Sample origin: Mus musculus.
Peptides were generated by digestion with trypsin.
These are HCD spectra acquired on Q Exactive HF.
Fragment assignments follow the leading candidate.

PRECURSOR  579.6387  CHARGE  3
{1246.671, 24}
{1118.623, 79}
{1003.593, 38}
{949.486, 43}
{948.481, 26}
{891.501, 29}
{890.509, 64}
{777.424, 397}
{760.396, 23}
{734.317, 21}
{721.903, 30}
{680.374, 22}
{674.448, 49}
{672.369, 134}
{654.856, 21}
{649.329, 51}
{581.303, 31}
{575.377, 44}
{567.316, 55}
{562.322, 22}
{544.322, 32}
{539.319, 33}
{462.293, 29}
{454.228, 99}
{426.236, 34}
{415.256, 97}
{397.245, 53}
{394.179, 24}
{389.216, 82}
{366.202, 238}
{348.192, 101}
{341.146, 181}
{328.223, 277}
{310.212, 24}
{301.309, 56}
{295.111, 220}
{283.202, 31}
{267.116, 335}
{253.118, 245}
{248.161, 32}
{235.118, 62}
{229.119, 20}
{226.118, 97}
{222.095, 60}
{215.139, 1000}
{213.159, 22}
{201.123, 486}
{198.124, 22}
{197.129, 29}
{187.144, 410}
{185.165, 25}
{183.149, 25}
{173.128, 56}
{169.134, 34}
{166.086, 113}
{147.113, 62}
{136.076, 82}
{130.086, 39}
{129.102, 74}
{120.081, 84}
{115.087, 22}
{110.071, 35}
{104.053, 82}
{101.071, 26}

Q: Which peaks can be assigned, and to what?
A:
y6: 777.424
a2: 267.116
b2: 295.111
internal-PQD: 341.146
y11++: 672.369
internal-PQDL: 454.228
immonium M: 104.053
y6++: 389.216
immonium Y: 136.076
y9: 1118.623
y1-H2O: 129.102
y7: 890.509
y1: 147.113
internal-PQDLL: 567.316
y1-NH3: 130.086
y8: 1003.593
y4: 581.303
y12++: 721.903
immonium Q: 101.071
y10: 1246.671
b3: 394.179
internal-LPV: 310.212
y6-NH3: 760.396
y5: 680.374
b6: 734.317

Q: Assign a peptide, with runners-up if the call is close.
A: MYVPQDLLPVYRDK (very strong)

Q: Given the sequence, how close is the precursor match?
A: Taking 579.6395 as the calculated m/z, the error equals -1.4 ppm.